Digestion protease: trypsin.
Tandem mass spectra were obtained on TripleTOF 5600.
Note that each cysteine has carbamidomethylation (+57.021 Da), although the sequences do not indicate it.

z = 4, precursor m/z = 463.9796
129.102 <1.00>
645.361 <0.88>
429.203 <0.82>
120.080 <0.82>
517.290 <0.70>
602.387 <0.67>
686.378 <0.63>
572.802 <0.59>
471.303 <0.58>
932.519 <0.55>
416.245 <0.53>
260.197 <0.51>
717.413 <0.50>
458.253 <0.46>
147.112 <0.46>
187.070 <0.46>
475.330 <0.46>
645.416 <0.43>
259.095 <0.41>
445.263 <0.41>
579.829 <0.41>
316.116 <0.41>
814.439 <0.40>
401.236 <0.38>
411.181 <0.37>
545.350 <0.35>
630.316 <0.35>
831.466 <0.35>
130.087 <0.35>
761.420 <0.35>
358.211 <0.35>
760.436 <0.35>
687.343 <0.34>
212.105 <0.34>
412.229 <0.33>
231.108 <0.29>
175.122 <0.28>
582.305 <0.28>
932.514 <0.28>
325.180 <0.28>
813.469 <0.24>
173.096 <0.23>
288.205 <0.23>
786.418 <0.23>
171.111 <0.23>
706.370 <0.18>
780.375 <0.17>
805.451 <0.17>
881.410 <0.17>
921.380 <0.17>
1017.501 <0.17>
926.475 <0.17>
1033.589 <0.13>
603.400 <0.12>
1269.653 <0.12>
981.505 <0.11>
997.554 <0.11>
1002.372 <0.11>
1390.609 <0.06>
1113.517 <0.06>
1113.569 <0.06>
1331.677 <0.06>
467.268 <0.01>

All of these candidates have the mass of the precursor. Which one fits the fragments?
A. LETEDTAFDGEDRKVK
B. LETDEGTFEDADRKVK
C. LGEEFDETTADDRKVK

Choice C (LGEEFDETTADDRKVK). In terms of matched b and y ions, the counts are 4 for A, 4 for B and 10 for C.

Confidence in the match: almost certain, 99%
Marked peaks: imm F = 120.080, y1-H2O = 129.102, y1-NH3 = 130.087, y1 = 147.112, b2 = 171.111, internal GEE = 316.116, b4-H2O = 411.181, y7++ = 416.245, b4 = 429.203, y8-NH3++ = 458.253, y9++ = 517.290, y10-H2O++ = 572.802, y11-H2O++ = 630.316, y5 = 645.416, y6 = 760.436, y7-H2O = 813.469, y7-NH3 = 814.439, y7 = 831.466, b8 = 921.380, y8 = 932.514